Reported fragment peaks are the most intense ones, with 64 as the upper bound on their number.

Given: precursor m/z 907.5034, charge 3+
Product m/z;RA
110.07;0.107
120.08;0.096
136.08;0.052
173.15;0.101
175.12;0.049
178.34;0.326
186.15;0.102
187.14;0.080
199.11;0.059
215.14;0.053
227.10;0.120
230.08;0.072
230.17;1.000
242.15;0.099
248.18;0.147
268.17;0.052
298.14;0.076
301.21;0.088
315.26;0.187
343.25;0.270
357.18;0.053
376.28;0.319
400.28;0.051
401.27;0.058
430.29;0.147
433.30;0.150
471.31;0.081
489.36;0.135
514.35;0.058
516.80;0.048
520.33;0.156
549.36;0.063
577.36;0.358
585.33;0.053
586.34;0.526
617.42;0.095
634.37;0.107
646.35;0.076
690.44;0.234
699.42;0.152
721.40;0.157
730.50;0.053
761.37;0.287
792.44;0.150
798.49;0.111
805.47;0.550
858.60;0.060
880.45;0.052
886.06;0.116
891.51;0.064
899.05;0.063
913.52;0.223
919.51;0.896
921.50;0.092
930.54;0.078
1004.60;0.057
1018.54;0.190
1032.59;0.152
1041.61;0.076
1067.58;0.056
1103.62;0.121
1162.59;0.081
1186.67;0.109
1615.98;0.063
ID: [+229.1629]-ISFIDNIATLQLGSPEASNSGK[+229.1629] - high
PTMs: a TMT 6/10/11-plex tag on the N-terminus and a TMT 6/10/11-plex tag on K22
Calculated monoisotopic mass: 2719.4798 Da
Share of listed intensity explained: 62%
Bond coverage: 16 of 21
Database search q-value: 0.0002
Protein match: Titin (TTN, Q8WZ42)
Location: 7527-7548
Organism: Homo sapiens
Order not fixed by the main ion series: T9-L12, G13-S14, P15-E16
Peak annotations: [(120.08, "Imm-F"), (187.14, "int. TL-CO"), (199.11, "int. PE-CO"), (215.14, "int. TL"), (227.10, "int. PE"), (230.08, "int. DN"), (230.17, "cleaved tag"), (242.15, "int. LQ"), (298.14, "int. PEA"), (315.26, "a1"), (343.25, "b1"), (376.28, "y1"), (430.29, "b2"), (433.30, "y2"), (520.33, "y3"), (549.36, "a3"), (577.36, "b3"), (634.37, "y4"), (690.44, "b4"), (721.40, "y5"), (792.44, "y6"), (805.47, "b5"), (891.51, "a6"), (919.51, "b6"), (1004.60, "a7"), (1018.54, "y8"), (1032.59, "b7"), (1103.62, "b8"), (1162.59, "y10"), (1186.67, "b9-H2O")]

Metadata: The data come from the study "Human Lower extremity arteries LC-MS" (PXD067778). In terms of species, the sample is from Homo sapiens. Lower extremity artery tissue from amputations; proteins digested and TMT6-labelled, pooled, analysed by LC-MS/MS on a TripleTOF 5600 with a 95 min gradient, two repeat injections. Recorded for this sample: material: lower extremity artery. Enzymatic digestion was performed using trypsin. Acquisition details: instrument TripleTOF 5600, fragmentation HCD.